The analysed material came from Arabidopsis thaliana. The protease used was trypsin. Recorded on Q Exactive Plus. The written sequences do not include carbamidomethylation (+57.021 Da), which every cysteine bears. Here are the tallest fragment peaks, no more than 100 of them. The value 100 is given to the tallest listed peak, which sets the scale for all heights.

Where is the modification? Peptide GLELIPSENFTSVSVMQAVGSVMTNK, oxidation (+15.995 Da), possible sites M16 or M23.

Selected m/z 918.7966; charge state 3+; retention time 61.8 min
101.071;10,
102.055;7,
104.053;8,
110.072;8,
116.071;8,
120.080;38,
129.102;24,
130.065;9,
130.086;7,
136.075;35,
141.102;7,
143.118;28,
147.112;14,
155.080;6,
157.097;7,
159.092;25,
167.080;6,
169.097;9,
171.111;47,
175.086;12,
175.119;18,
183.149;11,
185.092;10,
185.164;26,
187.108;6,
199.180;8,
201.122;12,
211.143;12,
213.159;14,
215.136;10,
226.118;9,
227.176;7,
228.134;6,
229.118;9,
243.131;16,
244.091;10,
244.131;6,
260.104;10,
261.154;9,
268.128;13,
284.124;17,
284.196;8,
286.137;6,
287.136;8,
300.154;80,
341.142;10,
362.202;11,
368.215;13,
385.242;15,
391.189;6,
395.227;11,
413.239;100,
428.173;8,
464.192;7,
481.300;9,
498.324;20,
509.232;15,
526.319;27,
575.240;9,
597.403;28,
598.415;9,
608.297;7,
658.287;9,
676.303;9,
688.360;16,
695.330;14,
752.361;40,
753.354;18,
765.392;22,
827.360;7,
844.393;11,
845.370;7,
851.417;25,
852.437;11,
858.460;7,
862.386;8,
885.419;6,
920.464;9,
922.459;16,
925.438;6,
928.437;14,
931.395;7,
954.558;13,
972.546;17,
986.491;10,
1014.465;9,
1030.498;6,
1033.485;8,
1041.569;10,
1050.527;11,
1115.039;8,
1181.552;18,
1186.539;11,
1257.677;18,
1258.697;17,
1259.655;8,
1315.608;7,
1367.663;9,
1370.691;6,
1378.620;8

The modification resides on M23; written in full, GLELIPSENFTSVSVMQAVGSVM(+15.99)TNK. M23 accounts for y(7) at 752.361, y(8) at 851.417 and y(9) at 922.459, which M16 cannot do.

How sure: high
Annotated peaks:
147.112 y(1)
261.154 y(2)
362.202 y(3)
509.232 y(4)
608.297 y(5)
695.330 y(6)
752.361 y(7)
851.417 y(8)
922.459 y(9)
1050.527 y(10)
1181.552 y(11)
1367.663 y(13)
1115.039 y(21)++
171.111 b(2)
300.154 b(3)
413.239 b(4)
526.319 b(5)
129.102 y(1)-H2O
130.086 y(1)-NH3
244.131 y(2)-NH3
688.360 y(7)-CH4SO
858.460 y(9)-CH4SO
1033.485 y(10)-NH3
1014.465 y(19)-NH3++
395.227 b(4)-H2O
1370.691 b(13)-NH3
143.118 a(2)
385.242 a(4)
498.324 a(5)
157.097 int(VG)
167.080 int(PS-H2O)
169.097 int(SV-H2O)
183.149 int(IP-CO)
185.092 int(PS)
187.108 int(SV)
211.143 int(IP)
215.136 int(LE-CO)
228.134 int(AVG)
243.131 int(LE)
244.091 int(EN)
260.104 int(MQ)
428.173 int(PSEN)
575.240 int(PSENF)
101.071 imm. Q
102.055 imm. E
104.053 imm. M
120.080 imm. F